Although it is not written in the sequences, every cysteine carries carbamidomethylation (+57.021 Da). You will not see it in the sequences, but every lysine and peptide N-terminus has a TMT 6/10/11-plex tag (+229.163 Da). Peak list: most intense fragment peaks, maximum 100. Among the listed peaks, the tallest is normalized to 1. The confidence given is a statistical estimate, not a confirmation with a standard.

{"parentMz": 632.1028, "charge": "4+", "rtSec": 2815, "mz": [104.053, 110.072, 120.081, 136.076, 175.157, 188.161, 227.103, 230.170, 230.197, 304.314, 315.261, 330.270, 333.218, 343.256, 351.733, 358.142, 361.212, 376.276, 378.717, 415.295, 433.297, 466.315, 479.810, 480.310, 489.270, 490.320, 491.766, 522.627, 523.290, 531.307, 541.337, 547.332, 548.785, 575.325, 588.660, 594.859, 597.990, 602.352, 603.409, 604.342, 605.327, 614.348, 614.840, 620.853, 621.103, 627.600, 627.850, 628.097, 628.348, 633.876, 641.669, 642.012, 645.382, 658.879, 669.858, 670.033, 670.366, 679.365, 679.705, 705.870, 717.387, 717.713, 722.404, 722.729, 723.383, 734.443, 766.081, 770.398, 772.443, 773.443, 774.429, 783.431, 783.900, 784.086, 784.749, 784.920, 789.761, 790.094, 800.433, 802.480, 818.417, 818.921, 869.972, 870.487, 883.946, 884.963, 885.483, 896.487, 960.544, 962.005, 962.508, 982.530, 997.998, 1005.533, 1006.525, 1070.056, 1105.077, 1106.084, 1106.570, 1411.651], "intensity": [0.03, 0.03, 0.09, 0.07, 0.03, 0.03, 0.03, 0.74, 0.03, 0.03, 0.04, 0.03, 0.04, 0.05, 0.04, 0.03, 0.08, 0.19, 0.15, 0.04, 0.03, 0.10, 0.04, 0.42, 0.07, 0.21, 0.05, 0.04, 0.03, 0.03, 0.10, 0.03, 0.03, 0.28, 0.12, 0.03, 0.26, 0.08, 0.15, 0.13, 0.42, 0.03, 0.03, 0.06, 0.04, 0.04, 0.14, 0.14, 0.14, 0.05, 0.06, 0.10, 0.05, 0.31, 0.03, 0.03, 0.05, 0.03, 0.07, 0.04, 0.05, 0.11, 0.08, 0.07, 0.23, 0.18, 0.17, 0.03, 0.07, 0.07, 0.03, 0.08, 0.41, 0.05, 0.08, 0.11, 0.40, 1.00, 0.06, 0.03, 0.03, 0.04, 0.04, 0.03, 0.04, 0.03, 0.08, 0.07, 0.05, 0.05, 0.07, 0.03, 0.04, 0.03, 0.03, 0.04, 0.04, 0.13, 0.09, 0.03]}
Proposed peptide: MQLKPMEINPEMLNK and a sodium ion in place of a proton (+21.982 Da), position not fixed by the fragments, probability 90%
Organism: Rattus norvegicus
Ion assignments: 230.170 (tag ion), 605.327 (y8++), 480.310 (b4++), 783.900 (y11++), 658.879 (b7++), 490.320 (y2), 376.276 (y1), 734.443 (y4), 603.409 (y3), 628.097 (precursor-NH3++++ iso1), 628.348 (precursor-NH3++++ iso2), 627.850 (precursor-NH3++++), 642.012 (y12+++), 722.404 (y14+++), 602.352 (b3), 885.483 (y5), 361.212 (b1), 896.487 (b11++), 679.705 (y13+++), 489.270 (b2), 772.443 (b9++), 962.508 (y12++), 962.005 (b12++), 491.766 (y6++), 333.218 (a1), 627.600 (precursor-H2O++++), 669.858 (y9++), 982.530 (y6), 358.142 (internal-PME), 104.053 (M immonium), 548.785 (y7++)

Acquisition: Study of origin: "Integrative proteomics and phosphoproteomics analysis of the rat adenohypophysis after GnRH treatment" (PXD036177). Biological source: Rattus norvegicus. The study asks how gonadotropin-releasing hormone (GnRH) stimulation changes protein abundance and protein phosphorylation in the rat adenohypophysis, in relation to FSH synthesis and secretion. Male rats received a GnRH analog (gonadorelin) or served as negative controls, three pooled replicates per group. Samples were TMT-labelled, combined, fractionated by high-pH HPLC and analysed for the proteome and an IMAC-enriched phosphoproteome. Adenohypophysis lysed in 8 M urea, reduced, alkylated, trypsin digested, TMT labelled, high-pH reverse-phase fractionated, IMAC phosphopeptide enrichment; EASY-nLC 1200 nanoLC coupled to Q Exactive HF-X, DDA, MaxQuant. Sample details: material: adenohypophysis; multiplexed conditions: negative control and GnRH (gonadorelin) treated. Digestion enzyme: trypsin. Fragmentation was done with HCD.